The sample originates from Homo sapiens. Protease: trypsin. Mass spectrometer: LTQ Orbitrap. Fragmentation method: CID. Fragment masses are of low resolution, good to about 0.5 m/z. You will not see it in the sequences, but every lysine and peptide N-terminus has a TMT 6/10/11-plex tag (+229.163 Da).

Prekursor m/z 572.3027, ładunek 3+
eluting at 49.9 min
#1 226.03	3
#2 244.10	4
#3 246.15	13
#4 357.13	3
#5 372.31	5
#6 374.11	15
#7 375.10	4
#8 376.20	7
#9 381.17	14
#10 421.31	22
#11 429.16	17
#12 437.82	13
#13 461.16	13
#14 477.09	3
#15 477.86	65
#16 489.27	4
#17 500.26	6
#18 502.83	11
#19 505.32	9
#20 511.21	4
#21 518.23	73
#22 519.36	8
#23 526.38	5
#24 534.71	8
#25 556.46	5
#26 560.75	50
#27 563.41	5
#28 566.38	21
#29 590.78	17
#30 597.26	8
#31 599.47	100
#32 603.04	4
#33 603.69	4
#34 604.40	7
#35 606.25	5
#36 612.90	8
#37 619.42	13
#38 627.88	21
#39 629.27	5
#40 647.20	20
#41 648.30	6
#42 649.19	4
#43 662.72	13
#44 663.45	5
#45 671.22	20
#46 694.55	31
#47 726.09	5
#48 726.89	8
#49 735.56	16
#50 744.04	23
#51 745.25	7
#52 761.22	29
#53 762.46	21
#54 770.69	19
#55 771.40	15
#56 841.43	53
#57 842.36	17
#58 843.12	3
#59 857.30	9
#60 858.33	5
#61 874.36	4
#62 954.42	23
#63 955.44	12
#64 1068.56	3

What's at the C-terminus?
Residue: arginine (R).

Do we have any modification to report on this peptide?
No.

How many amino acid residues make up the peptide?
Residue count: 13.

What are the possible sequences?
  ITSYFLNEGSQAR	99%

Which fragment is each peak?
b8++	599.47
y5+	518.23
b6++	477.86
b5+	841.43
y7+	761.22
b6+	954.42
b5++	421.31
parent-H2O+++	566.38
b9++	627.88
y6+	647.20
b10++	671.22
b12++	770.69
b5+ iso1	842.36
b11++	735.56
y3+	374.11
y7++	381.17
y8++	437.82
y4+	461.16
y2+	246.15
b6+ iso1	955.44
y8-NH3+	857.30
y5+ iso1	519.36
b7++	534.71
y6+ iso1	648.30
y8-NH3+ iso1	858.33
y9++	511.21
y3+ iso1	375.10
y8+	874.36
b7+	1068.56
y3-NH3+	357.13

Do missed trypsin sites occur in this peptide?
No site was missed.

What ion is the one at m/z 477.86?
The peak at m/z 477.86 comes from b6++, that is, the first 6 residues (ITSYFL), charge 2+.

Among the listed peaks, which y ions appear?
y2, y3, y4, y5, y6, y7, y8 and y9.

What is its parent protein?
Ribonuclease H2 subunit A (RNASEH2A, O75792), residues 268 to 280.